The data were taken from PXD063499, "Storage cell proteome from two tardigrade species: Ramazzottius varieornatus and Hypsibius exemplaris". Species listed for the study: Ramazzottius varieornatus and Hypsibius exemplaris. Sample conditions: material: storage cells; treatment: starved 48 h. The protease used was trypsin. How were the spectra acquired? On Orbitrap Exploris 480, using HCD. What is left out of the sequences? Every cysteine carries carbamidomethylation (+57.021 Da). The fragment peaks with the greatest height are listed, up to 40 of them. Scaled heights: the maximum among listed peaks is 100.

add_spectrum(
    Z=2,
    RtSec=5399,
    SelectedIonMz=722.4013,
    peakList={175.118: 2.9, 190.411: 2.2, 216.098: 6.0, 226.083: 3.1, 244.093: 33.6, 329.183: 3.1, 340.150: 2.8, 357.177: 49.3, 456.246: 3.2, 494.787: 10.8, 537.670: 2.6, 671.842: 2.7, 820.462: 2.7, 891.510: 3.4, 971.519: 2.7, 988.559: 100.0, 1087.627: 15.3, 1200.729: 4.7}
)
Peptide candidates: {"NELVPAYQQLLR": "99%"}
Modifications: none; Calculated mass: 1442.7882 Da; Precursor mass error: -0.1 ppm; Explained intensity: 97%; Bond coverage: 6 of 11; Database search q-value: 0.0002; Order not fixed by the main ion series: N1-E2, Y7-L11
Annotated peaks: 988.559 y8, 357.177 b3, 244.093 b2, 1087.627 y9, 494.787 y8²⁺, 216.098 a2, 1200.729 y10, 891.510 y7, 456.246 b4, 226.083 b2-H2O, 329.183 a3, 175.118 y1, 340.150 b3-NH3, 820.462 y6, 971.519 y8-NH3